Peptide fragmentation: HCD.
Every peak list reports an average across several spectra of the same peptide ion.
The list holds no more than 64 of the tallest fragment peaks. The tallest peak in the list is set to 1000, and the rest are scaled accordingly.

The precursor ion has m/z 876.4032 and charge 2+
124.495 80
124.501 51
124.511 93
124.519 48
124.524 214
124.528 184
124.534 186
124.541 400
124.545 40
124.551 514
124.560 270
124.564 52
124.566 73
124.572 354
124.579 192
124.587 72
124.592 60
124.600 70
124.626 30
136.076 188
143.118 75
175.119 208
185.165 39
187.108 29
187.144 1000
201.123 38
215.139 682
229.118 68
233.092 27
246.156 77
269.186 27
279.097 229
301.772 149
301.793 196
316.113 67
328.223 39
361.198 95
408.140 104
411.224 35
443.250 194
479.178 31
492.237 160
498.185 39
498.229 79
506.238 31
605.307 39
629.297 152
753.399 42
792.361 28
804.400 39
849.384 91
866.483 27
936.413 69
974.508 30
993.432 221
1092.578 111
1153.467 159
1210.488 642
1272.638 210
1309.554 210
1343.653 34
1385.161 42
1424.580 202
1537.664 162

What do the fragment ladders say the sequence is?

The precursor m/z of 876.4032 at charge 2+ translates to a neutral mass of 1750.792 Da.

We read the y series from the C-terminus, starting from water plus a proton (19.018):
y1 175.119: +156.101 = R
y2 361.198: +186.079 = W
y3 492.237: +131.039 = M
y4 629.297: +137.060 = H
y5 792.361: +163.064 = Y
y6 849.384: +57.023 = G
y7 936.413: +87.029 = S
y8 993.432: +57.019 = G
y 1153.467: +160.035 = a gap consistent with C + G
y 1210.488: +57.021 = G
y 1309.554: +99.066 = V
y 1424.580: +115.026 = D
y 1537.664: +113.084 = L/I
Final y -> MH+: 214.14 = a gap consistent with L/I + T

The b ions, taken from the N-terminus, build up from a proton (1.007):
b2 215.139: +214.132 = a gap consistent with L/I + T
b3 328.223: +113.084 = L/I
b4 443.250: +115.027 = D

That gives [214.132 Da]LDVG[160.035 Da]GSGYHMWR; these steps do not settle the rest. Mass does not tell L from I, so L stands for either.

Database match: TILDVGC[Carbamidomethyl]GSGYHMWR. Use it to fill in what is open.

TI accounts for the 214.132 gap (calc. 214.132).
C[Carbamidomethyl] accounts for the 160.035 gap (calc. 160.031).
Its calculated mass is 1750.792 Da, and the precursor gives 1750.792.

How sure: 99%
Peak annotations: 136.076 (Y immonium); 175.119 (y(1)); 187.144 (a(2)); 201.123 (int LD-CO); 215.139 (b(2)); 229.118 (int LD); 328.223 (b(3)); 361.198 (y(2)); 443.250 (b(4)); 492.237 (y(3)); 629.297 (y(4)); 792.361 (y(5)); 849.384 (y(6)); 936.413 (y(7)); 993.432 (y(8)); 1153.467 (y(9)); 1210.488 (y(10)); 1309.554 (y(11)); 1424.580 (y(12)); 1537.664 (y(13))